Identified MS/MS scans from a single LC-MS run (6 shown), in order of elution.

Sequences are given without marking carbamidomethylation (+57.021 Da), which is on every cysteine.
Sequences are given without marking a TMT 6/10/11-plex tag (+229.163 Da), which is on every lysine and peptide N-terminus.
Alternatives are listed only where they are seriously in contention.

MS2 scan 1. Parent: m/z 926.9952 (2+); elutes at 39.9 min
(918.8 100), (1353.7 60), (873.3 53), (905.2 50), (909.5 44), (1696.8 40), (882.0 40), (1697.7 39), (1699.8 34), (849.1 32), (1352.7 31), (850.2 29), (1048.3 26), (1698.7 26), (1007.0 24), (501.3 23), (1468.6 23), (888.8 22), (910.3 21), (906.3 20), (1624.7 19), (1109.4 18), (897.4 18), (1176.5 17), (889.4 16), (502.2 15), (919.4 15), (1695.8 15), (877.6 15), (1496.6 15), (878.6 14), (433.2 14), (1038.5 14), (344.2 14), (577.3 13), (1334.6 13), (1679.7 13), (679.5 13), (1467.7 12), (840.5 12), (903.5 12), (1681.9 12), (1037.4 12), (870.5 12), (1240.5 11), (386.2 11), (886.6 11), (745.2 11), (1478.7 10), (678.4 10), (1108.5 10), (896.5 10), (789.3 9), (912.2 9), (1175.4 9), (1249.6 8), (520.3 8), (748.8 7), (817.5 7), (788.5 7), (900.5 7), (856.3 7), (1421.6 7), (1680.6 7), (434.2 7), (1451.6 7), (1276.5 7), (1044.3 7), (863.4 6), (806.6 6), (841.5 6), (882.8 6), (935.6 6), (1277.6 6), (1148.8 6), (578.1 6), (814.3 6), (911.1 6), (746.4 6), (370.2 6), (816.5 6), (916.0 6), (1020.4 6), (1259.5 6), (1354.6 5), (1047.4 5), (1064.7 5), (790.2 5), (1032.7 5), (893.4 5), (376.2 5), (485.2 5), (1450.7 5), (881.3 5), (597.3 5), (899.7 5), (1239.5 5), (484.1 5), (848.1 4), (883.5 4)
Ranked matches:
1) RDLMACAQTGSGK (confidence 0.99)
Modifications: only the fixed ones
Calculated mass: 1851.9701 Da
Precursor mass error: +3.1 ppm
Explained intensity: 17%
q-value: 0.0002
Precursor neutral mass: 1851.976 Da
Marked peaks: [(376.2, "y1"), (433.2, "y2"), (520.3, "y3"), (577.3, "y4"), (678.4, "y5"), (806.6, "y6"), (877.6, "y7"), (1037.4, "y8"), (1108.5, "y9"), (1239.5, "y10"), (1352.7, "y11"), (1467.7, "y12"), (386.2, "b1"), (501.3, "b2"), (745.2, "b4"), (816.5, "b5"), (1047.4, "b7"), (1175.4, "b8"), (1276.5, "b9"), (1020.4, "y8-NH3"), (1450.7, "y12-NH3"), (484.1, "b2-NH3"), (597.3, "b3-NH3"), (1259.5, "b9-NH3"), (578.1, "y4 isotope"), (1277.6, "b9 isotope")]

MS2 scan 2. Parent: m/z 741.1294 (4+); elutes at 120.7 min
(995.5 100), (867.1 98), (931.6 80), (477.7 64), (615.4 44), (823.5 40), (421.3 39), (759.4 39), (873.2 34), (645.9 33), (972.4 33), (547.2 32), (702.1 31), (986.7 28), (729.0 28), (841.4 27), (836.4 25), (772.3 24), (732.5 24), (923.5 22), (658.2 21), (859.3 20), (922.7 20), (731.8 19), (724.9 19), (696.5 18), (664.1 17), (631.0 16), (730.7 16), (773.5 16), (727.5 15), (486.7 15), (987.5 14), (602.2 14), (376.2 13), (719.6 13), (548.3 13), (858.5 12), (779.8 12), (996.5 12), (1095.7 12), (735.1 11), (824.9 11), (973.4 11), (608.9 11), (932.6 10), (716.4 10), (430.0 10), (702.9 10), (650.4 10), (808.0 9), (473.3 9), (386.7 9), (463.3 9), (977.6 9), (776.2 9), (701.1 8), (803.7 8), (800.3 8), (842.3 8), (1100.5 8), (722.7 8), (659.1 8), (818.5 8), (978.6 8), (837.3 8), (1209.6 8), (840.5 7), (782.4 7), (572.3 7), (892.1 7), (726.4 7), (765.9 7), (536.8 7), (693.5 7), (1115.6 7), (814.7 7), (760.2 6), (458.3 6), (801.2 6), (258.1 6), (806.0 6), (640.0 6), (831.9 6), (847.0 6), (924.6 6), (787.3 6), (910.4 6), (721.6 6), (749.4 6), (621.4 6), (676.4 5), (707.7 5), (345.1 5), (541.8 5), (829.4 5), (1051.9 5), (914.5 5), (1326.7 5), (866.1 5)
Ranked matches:
1) MADPQSIQESQNLSMFLANHNK (confidence 0.99)
Modifications: only the fixed ones
Calculated mass: 2960.4890 Da
Precursor mass error: -0.2 ppm
Explained intensity: 47%
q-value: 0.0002
Species: Homo sapiens
Precursor neutral mass: 2960.488 Da
Marked peaks: [(376.2, "y1"), (463.3, "y6^2"), (536.8, "y7^2"), (645.9, "y9^2"), (759.4, "y11^2"), (823.5, "y12^2"), (867.1, "y13^2"), (931.6, "y14^2"), (995.5, "y15^2"), (664.1, "y15^3"), (1095.7, "y17^2"), (547.2, "b3"), (772.3, "b5"), (859.3, "b6"), (972.4, "b7"), (1100.5, "b8"), (722.7, "b11^2"), (779.8, "b12^2"), (836.4, "b13^2"), (473.3, "y2-NH3"), (841.4, "b6-H2O"), (615.4, "b9^2 or y14-H2O^3"), (702.1, "y16^3 or y10^2"), (548.3, "b3 isotope"), (773.5, "b5 isotope"), (973.4, "b7 isotope")]

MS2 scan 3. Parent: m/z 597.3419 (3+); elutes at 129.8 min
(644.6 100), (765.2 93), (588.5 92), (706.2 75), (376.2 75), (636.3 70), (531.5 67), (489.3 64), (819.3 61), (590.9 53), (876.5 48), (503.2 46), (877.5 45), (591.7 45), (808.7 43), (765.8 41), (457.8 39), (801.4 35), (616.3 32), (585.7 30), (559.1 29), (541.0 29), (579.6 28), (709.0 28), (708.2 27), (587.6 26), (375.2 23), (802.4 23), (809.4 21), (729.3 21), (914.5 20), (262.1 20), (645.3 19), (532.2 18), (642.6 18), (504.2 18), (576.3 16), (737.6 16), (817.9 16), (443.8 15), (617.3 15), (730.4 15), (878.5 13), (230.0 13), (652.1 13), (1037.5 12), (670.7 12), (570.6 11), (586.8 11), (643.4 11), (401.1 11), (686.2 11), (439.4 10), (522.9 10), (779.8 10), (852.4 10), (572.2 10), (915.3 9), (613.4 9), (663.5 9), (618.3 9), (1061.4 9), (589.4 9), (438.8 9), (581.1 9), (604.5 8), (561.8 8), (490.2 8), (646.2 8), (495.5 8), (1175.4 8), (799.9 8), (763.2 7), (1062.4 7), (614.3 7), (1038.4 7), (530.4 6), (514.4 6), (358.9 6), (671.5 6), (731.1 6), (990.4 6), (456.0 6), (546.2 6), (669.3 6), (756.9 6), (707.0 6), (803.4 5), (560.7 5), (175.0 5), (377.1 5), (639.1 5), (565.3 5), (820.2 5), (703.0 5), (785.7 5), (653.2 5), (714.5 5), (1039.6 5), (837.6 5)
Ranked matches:
1) TIQNDIM[+15.9949]LLQLSR (confidence 0.90)
Modifications: oxidation on M7
Calculated mass: 1788.9971 Da
Precursor mass error: +3.8 ppm
Explained intensity: 37%
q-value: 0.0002
Species: Homo sapiens
Precursor neutral mass: 1789.004 Da
Marked peaks: [(175.0, "y1"), (262.1, "y2"), (375.2, "y3"), (503.2, "y4"), (616.3, "y5"), (729.3, "y6"), (876.5, "y7"), (438.8, "y7^2"), (495.5, "y8^2"), (572.2, "b3"), (686.2, "b4"), (801.4, "b5"), (914.5, "b6"), (457.8, "b6^2"), (1061.4, "b7"), (531.5, "b7^2"), (587.6, "b8^2"), (644.6, "b9^2"), (708.2, "b10^2"), (765.2, "b11^2"), (808.7, "b12^2"), (669.3, "b4-NH3"), (504.2, "y4 isotope"), (617.3, "y5 isotope"), (802.4, "b5 isotope"), (915.3, "b6 isotope"), (1062.4, "b7 isotope")]

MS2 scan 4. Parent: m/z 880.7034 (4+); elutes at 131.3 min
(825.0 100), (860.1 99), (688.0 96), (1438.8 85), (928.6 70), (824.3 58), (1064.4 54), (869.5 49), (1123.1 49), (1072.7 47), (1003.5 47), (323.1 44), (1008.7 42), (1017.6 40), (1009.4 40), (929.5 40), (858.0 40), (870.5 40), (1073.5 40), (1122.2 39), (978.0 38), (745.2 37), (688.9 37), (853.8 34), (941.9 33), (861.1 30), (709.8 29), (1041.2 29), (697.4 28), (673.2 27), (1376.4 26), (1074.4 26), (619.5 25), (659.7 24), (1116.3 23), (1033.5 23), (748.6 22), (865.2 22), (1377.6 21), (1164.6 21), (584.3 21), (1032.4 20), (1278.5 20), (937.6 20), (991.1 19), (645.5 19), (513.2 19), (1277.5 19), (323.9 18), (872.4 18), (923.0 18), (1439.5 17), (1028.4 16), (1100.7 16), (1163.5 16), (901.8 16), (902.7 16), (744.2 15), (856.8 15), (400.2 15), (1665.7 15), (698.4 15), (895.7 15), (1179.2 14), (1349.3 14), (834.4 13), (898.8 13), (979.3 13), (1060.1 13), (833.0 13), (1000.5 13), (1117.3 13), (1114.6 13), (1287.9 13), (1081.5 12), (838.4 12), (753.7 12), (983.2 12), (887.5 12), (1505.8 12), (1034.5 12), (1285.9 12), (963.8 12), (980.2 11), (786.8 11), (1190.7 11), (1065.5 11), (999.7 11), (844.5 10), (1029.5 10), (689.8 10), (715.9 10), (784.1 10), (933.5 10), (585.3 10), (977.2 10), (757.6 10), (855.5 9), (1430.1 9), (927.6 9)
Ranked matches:
1) GLLALGDYMNVQCHACIGGTNVGEDIRK (confidence 0.99)
Modifications: only the fixed ones
Calculated mass: 3518.7838 Da
Precursor mass error: +0.2 ppm
Explained intensity: 33%
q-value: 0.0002
Species: Homo sapiens
Precursor neutral mass: 3518.784 Da
Marked peaks: [(645.5, "y3"), (323.1, "y3^2"), (688.0, "y11^2"), (860.1, "y14^2"), (928.6, "y15^2"), (1008.7, "y16^2"), (1072.7, "y17^2"), (1122.2, "y18^2"), (748.6, "y18^3"), (1179.2, "y19^2"), (923.0, "y22^3"), (941.9, "y23^3"), (1003.5, "y25^3"), (400.2, "b2"), (513.2, "b3"), (584.3, "b4"), (697.4, "b5"), (869.5, "b7"), (1032.4, "b8"), (1163.5, "b9"), (1277.5, "b10"), (901.8, "b14^2"), (1287.9, "b22^2"), (585.3, "b4 isotope"), (698.4, "b5 isotope")]

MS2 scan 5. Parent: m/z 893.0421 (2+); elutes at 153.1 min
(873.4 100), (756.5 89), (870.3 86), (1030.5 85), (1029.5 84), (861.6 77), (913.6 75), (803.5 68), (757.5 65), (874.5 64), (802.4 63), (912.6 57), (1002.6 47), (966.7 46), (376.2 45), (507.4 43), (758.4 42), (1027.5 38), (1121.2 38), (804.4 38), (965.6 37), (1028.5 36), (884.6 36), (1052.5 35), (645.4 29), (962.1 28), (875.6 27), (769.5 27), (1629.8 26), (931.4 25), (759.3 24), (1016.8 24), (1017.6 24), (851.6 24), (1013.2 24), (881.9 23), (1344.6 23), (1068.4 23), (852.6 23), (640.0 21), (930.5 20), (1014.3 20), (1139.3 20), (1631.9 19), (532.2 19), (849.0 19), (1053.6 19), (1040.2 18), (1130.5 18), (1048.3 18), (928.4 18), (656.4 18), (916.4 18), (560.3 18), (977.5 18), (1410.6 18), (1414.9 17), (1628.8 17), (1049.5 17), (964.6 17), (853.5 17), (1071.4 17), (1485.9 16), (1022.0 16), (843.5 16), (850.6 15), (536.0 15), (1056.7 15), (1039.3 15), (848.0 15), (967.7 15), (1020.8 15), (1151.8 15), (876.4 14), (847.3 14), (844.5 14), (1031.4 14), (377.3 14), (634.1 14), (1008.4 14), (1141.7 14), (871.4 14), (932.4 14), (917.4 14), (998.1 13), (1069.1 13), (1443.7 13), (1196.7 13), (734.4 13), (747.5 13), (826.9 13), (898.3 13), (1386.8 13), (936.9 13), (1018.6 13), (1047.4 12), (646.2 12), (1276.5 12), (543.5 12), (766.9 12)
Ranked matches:
1) AACLLDGVPVALK (confidence 0.99)
Modifications: only the fixed ones
Calculated mass: 1784.0636 Da
Precursor mass error: +3.4 ppm
Explained intensity: 22%
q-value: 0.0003
Species: Homo sapiens
Precursor neutral mass: 1784.070 Da
Marked peaks: [(376.2, "y1"), (560.3, "y3"), (756.5, "y5"), (912.6, "y7"), (1027.5, "y8"), (532.2, "b3"), (645.4, "b4"), (873.4, "b6"), (930.5, "b7"), (1029.5, "b8"), (377.3, "y1 isotope"), (646.2, "b4 isotope"), (874.5, "b6 isotope")]

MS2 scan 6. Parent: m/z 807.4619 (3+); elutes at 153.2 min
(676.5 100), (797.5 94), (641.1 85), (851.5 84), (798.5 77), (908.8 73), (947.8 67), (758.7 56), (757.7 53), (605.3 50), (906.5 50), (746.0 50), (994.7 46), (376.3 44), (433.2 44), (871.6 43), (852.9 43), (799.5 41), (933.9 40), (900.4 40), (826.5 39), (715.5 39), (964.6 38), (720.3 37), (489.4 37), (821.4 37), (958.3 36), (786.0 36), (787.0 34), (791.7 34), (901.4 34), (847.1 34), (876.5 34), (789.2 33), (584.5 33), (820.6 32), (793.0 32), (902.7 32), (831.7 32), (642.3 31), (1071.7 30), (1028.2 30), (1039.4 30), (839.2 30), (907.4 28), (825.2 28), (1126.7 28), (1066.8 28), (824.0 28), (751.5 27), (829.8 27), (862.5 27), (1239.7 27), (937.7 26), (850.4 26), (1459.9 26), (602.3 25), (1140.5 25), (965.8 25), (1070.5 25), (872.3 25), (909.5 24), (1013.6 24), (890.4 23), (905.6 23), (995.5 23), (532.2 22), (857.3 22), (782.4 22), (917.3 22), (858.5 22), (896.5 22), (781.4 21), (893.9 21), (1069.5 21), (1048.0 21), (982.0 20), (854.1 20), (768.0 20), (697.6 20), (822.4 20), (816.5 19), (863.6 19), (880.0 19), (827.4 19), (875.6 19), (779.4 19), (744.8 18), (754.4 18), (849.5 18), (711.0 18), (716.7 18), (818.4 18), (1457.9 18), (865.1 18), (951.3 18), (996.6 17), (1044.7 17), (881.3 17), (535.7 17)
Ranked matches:
1) RIITIPPFLAYGEDGDGK (confidence 0.90)
Modifications: only the fixed ones
Calculated mass: 2419.3517 Da
Precursor mass error: +5.0 ppm
Explained intensity: 25%
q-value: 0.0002
Species: Homo sapiens
Precursor neutral mass: 2419.364 Da
Marked peaks: [(376.3, "y1"), (433.2, "y2"), (605.3, "y4"), (720.3, "y5"), (849.5, "y6"), (906.5, "y7"), (1069.5, "y8"), (1140.5, "y9"), (826.5, "b5"), (641.1, "b9^2"), (676.5, "b10^2"), (851.5, "b13^2"), (908.8, "b14^2"), (994.7, "b16^2"), (584.5, "b8^2 or a3"), (827.4, "b5 isotope"), (907.4, "y7 isotope")]

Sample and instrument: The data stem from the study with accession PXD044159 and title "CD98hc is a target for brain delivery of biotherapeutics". The sample was taken from Homo sapiens. Proteins were subjected to digestion with trypsin. Instrument: Orbitrap Fusion; fragmentation: CID. Fragment m/z values are accurate only to about 0.5.